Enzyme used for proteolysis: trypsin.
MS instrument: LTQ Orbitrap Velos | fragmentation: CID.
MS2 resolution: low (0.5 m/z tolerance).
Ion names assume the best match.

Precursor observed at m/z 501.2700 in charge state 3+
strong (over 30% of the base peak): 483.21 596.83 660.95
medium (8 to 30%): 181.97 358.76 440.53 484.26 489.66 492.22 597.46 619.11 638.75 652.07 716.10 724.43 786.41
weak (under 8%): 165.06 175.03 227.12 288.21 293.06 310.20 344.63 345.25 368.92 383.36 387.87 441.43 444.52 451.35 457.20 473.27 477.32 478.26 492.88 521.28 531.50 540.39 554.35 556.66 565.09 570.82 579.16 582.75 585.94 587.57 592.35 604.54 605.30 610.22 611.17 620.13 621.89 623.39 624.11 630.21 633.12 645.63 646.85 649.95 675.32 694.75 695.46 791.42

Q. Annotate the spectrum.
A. y1+ 181.97 | y2+ 310.20 | y5+ 623.39 | y6+ 786.41 | b6+ 716.10 | b6++ 358.76 | b7++ 440.53 | b10++ 596.83 | b11++ 660.95 | b11-H2O++ 652.07 | a4+ 492.22

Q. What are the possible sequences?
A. LKDYPVYSLIQY
Probability correct: 0.95

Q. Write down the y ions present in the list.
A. y1, y2, y5 and y6.

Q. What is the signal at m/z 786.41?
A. Peak m/z 786.41 -> y6+: the last 6 residues (YSLIQY), charge 1+.